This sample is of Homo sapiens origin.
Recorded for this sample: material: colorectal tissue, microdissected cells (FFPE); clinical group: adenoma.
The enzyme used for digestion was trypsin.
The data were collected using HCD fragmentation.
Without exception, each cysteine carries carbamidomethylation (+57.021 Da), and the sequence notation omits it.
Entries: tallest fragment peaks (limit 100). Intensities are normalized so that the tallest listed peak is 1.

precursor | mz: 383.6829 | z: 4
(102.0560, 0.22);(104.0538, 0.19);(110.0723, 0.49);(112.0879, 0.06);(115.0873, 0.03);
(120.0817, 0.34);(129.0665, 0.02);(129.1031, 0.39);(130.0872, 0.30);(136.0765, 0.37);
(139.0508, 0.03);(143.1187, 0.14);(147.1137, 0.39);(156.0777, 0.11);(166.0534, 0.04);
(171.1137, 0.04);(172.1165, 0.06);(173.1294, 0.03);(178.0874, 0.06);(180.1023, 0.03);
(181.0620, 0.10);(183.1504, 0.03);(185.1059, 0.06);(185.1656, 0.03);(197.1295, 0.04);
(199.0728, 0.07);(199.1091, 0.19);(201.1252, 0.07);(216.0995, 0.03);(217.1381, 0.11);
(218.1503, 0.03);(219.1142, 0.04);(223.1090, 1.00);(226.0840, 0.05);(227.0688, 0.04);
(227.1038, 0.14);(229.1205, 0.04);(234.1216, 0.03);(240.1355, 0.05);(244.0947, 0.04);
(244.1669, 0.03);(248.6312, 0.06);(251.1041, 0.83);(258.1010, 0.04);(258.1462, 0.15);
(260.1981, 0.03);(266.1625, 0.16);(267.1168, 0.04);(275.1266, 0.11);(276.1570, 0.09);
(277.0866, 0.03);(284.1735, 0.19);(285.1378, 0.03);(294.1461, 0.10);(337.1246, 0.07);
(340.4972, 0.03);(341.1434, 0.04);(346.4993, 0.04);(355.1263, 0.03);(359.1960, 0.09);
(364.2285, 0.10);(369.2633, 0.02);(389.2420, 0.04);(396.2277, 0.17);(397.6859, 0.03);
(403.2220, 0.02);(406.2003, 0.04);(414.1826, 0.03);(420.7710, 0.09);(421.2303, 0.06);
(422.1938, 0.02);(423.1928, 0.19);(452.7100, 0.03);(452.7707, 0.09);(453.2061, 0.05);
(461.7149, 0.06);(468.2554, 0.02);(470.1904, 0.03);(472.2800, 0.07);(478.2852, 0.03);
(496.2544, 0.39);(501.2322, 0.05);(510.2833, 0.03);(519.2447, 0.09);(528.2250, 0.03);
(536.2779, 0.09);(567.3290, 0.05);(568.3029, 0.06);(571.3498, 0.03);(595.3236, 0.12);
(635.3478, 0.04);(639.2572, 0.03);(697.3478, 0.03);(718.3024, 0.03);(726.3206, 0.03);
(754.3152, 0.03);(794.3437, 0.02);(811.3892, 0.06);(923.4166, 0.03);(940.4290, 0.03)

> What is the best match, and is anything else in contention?
SYMIPENEFHHK
Confidence: 99%

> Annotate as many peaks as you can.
{"y1+": 147.1137, "y2+": 284.1735, "y3+": 421.2303, "y4+": 568.3029, "y5+": 697.3478, "y6+": 811.3892, "y6++": 406.2003, "y7+": 940.4290, "y8++": 519.2447, "y8+++": 346.4993, "b2+": 251.1041, "y1-H2O+": 129.1031, "y1-NH3+": 130.0872, "y2-H2O+": 266.1625, "y3-H2O+": 403.2220, "y6-NH3++": 397.6859, "y7-NH3+": 923.4166, "y7-H2O++": 461.7149, "a2+": 223.1090, "int(PE-CO)": 199.1091, "int(EN-CO)": 216.0995, "int(EN-H2O)": 226.0840, "int(PE)": 227.1038, "int(EN)": 244.0947, "int(HH)": 275.1266, "int(FH)": 285.1378, "int(EFH)": 414.1826, "int(FHH)": 422.1938, "int(PENE)": 470.1904, "int(NEFH)": 528.2250, "int(PENEFH)": 754.3152, "immonium E": 102.0560, "immonium M": 104.0538, "immonium H": 110.0723, "immonium F": 120.0817, "immonium Y": 136.0765}

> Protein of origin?
THO complex subunit 2 (THOC2, Q8NI27), residues 1178 to 1189.